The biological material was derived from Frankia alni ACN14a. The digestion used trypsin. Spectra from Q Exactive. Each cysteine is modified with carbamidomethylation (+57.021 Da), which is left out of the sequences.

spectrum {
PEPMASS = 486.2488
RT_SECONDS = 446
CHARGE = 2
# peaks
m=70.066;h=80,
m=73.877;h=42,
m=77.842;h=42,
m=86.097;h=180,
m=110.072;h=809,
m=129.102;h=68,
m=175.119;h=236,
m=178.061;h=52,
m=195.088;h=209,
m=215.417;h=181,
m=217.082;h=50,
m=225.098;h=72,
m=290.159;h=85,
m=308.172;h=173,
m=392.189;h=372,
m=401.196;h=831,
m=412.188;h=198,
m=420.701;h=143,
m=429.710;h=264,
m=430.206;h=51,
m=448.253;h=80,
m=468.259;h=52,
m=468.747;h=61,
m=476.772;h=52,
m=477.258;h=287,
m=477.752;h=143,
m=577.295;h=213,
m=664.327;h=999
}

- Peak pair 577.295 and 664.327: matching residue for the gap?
  A difference of 87.032 is observed; it matches serine (S), residue mass 87.032.

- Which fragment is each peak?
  {"y1 +R": 175.119, "y4 +SVS": 448.253, "y5 +E": 577.295, "y6 +S": 664.327, "y7²⁺ +H": 401.196, "y8²⁺ +G": 429.710, "b3 +LGH": 308.172, "y7-H2O²⁺": 392.189, "y8-H2O²⁺": 420.701, "b3-H2O": 290.159, "int. GH": 195.088, "int. SE": 217.082, "int. HS": 225.098, "imm L/I": 86.097, "imm H": 110.072}

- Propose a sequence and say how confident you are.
  LGHSESVSR, probability 0.99